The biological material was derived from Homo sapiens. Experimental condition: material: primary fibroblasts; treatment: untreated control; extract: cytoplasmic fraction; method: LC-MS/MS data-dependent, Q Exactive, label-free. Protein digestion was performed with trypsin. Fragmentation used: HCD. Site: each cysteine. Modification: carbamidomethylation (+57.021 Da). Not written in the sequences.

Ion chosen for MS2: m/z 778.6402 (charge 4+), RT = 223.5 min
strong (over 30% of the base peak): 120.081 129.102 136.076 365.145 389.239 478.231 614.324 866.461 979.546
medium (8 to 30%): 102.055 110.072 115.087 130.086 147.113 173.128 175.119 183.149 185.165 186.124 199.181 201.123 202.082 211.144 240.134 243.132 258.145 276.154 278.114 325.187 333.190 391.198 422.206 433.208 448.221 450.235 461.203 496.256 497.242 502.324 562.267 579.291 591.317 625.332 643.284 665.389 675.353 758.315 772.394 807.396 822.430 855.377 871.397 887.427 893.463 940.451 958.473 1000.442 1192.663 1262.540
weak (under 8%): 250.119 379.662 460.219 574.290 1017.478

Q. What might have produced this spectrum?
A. FGKYM[Oxidation]DIEFDFKGDPLGGVISNYLLEK (prob. 0.99)

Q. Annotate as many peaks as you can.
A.
immonium E	102.055
immonium F	120.081
y1-H2O	129.102
y1-NH3	130.086
immonium Y	136.076
y1	147.113
internal IS-CO	173.128
internal PL-CO	183.149
internal GK	186.124
internal IS	201.123
internal SN	202.082
internal PL	211.144
internal IE	243.132
internal NY-CO	250.119
y2-H2O	258.145
y2	276.154
internal NY	278.114
internal PLGG	325.187
b3	333.190
internal SNY	365.145
b6++	379.662
y3	389.239
internal DFK	391.198
internal DFKG	448.221
internal ISNY	478.231
b4	496.256
y4	502.324
b5-CH4SO	579.291
b5	643.284
y5	665.389
b6	758.315
b14++	855.377
y7	866.461
b7	871.397
y8	979.546
b8	1000.442
b18++	1017.478
y11	1192.663
b10	1262.540